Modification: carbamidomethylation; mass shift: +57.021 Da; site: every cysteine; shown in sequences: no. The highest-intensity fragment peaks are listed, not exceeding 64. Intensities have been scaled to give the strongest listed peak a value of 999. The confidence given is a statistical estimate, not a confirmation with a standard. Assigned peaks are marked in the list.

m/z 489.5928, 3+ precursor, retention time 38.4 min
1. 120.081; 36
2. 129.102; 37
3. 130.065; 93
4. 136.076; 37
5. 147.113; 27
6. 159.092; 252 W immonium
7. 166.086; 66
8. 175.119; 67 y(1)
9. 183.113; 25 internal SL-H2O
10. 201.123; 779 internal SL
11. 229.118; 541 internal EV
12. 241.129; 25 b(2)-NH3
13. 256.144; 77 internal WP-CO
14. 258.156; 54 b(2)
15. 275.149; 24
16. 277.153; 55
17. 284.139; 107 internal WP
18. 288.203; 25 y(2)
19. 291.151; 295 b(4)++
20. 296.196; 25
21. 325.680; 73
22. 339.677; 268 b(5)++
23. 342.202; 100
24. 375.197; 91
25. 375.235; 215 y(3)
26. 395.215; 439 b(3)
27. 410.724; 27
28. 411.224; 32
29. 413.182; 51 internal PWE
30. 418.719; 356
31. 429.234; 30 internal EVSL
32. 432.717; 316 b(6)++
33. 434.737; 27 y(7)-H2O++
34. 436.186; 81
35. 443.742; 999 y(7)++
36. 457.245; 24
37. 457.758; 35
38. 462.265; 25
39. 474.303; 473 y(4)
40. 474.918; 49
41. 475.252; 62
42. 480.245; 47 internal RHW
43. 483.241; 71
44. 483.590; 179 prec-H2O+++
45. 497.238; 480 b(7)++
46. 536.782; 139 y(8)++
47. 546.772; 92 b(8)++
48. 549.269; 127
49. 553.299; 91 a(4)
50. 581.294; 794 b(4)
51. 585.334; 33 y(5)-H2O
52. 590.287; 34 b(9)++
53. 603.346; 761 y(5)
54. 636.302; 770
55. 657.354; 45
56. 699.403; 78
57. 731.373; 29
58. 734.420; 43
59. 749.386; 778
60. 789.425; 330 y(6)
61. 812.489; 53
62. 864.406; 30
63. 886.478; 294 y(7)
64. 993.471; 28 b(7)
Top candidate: TRHWPWEVSLR
Probability correct: 99%
Explained intensity: 71% | Order not shown by the fragments: T1-R2

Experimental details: Recorded for this sample: run type: standard. These are HCD spectra. Material: synthetic peptides.